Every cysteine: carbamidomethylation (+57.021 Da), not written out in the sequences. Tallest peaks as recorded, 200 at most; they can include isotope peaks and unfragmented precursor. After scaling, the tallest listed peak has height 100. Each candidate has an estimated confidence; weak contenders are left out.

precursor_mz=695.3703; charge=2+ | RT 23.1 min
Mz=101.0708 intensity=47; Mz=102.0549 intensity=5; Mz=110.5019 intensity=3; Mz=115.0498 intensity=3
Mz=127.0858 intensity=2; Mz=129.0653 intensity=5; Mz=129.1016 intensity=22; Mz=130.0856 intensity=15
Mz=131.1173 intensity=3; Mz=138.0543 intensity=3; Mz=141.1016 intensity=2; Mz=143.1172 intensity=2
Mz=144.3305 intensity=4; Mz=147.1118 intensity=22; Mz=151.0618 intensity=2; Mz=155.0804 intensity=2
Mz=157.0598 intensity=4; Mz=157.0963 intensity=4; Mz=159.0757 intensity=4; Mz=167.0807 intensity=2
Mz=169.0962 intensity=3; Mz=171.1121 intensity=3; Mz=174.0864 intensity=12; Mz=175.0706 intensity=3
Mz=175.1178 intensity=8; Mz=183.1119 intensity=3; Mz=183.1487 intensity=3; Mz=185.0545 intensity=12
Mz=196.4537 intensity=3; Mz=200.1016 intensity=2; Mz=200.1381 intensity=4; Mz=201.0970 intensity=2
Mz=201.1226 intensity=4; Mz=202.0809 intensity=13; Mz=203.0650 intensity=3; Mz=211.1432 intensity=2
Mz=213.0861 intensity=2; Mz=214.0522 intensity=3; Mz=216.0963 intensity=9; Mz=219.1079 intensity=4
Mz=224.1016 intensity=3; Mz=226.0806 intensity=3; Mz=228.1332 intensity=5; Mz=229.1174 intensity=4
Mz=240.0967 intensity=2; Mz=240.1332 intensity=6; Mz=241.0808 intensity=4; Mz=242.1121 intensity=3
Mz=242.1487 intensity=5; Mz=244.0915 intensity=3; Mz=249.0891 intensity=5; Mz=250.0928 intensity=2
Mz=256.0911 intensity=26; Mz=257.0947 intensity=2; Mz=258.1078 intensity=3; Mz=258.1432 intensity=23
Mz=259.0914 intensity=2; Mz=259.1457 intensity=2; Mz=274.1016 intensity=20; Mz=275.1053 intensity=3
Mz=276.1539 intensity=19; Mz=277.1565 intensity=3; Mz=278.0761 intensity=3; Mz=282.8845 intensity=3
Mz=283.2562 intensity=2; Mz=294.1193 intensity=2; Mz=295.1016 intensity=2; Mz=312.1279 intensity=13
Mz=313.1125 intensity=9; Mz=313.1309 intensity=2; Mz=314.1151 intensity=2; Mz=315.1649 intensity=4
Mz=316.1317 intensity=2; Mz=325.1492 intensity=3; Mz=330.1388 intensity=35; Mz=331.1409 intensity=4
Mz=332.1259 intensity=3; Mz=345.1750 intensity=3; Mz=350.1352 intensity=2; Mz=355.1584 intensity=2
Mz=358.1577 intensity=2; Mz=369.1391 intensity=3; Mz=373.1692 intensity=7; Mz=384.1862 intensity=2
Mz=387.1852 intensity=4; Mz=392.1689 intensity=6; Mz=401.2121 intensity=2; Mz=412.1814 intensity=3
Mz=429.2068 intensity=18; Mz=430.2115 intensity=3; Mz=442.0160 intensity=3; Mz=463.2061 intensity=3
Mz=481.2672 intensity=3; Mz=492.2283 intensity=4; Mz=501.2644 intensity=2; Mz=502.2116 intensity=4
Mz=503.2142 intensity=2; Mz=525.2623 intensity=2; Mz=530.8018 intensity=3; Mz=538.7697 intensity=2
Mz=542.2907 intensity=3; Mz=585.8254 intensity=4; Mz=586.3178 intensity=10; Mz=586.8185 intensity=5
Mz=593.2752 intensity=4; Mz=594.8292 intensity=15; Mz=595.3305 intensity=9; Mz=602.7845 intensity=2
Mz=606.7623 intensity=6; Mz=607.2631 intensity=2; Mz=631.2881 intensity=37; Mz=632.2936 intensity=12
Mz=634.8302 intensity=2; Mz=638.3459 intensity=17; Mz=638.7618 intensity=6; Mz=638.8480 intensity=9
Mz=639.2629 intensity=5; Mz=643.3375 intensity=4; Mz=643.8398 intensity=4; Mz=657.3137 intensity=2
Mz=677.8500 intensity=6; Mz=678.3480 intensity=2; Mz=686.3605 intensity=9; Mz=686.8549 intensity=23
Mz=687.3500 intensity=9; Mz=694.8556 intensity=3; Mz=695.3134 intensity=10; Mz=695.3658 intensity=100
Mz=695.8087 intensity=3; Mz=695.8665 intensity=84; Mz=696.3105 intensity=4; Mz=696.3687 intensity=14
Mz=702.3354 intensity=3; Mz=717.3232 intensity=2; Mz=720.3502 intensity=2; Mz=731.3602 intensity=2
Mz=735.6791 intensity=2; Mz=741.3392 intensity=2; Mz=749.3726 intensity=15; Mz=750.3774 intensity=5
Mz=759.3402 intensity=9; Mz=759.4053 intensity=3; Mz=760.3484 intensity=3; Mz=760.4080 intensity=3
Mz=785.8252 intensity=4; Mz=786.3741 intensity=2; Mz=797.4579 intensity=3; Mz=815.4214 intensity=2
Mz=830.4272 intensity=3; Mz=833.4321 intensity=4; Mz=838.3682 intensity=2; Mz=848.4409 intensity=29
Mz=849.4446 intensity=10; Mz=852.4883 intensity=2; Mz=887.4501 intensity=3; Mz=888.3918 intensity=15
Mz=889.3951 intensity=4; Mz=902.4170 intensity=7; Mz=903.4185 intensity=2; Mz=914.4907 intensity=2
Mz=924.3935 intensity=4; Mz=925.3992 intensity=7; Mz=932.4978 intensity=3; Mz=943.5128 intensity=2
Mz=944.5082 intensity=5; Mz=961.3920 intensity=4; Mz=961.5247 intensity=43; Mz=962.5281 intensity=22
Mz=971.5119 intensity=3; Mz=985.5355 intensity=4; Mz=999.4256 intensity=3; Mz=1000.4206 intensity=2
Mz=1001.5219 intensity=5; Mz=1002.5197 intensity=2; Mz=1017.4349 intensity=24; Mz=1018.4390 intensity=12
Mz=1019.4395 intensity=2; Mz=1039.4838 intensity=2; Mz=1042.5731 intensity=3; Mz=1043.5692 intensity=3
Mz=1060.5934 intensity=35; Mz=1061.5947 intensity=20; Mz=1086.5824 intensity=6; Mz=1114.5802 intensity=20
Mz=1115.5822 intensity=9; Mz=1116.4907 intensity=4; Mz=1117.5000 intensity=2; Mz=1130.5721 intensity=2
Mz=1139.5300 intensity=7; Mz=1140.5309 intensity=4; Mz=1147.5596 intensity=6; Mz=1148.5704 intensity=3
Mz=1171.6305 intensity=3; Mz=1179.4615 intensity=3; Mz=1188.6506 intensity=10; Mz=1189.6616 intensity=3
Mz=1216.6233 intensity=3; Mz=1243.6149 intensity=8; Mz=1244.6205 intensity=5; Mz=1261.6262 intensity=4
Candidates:
1. NSQVIVRTSEEK (high, 99%)
Mods: none; Monoisotopic mass: 1388.7260 Da; Share of listed intensity explained: 61%; Protein: Complement C1q-like protein 4 (LOC115589657, A0A671VUV6); Protein's organism: Sparus aurata; Precursor neutral mass: 1388.726 Da
Annotation: {"101.07": "Q immonium", "102.05": "E immonium", "129.10": "y(1)-H2O+", "130.09": "y(1)-NH3+", "147.11": "y(1)+", "174.09": "a(2)+", "185.05": "b(2)-NH3+", "200.14": "QV-CO internal", "202.08": "b(2)+", "216.10": "SQ internal", "228.13": "QV internal", "241.08": "EE-H2O internal", "258.14": "y(2)-H2O+", "259.09": "EE internal", "259.15": "y(2)-H2O+ isotope", "276.15": "y(2)+", "277.16": "y(2)+ isotope", "312.13": "b(3)-H2O+", "313.11": "b(3)-NH3+", "313.13": "b(3)-H2O+ isotope", "314.12": "b(3)-NH3+ isotope", "315.16": "SQV internal", "330.14": "b(3)+", "331.14": "b(3)+ isotope", "387.19": "y(3)-H2O+", "401.21": "a(4)+", "412.18": "b(4)-NH3+", "429.21": "b(4)+", "430.21": "b(4)+ isotope", "481.27": "y(8)++", "492.23": "y(4)+", "525.26": "b(5)-NH3+", "530.80": "y(9)++", "542.29": "b(5)+", "585.83": "y(10)-H2O++", "586.32": "y(10)-NH3++", "586.82": "y(10)-NH3++ isotope", "593.28": "y(5)+", "594.83": "y(10)++", "595.33": "y(10)++ isotope", "638.35": "y(11)++", "638.85": "y(11)++ isotope", "686.36": "prec-H2O++", "686.85": "prec-NH3++", "695.37": "prec++", "695.87": "prec++ isotope", "696.37": "prec++ 2nd isotope", "731.36": "y(6)-H2O+", "749.37": "y(6)+", "750.38": "y(6)+ isotope", "797.46": "b(7)+", "830.43": "y(7)-H2O+", "848.44": "y(7)+", "849.44": "y(7)+ isotope", "943.51": "y(8)-H2O+", "961.52": "y(8)+", "962.53": "y(8)+ isotope", "985.54": "b(9)+", "1042.57": "y(9)-H2O+", "1043.57": "y(9)-H2O+ isotope", "1060.59": "y(9)+", "1061.59": "y(9)+ isotope", "1086.58": "a(10)+", "1114.58": "b(10)+", "1115.58": "b(10)+ isotope", "1171.63": "y(10)-NH3+", "1188.65": "y(10)+", "1189.66": "y(10)+ isotope", "1243.61": "b(11)+", "1244.62": "b(11)+ isotope"}

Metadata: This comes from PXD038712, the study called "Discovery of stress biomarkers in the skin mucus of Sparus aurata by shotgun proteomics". Sampled organism(s): Sparus aurata. The proteins had been digested by trypsin. Mass spectrometer: Q Exactive.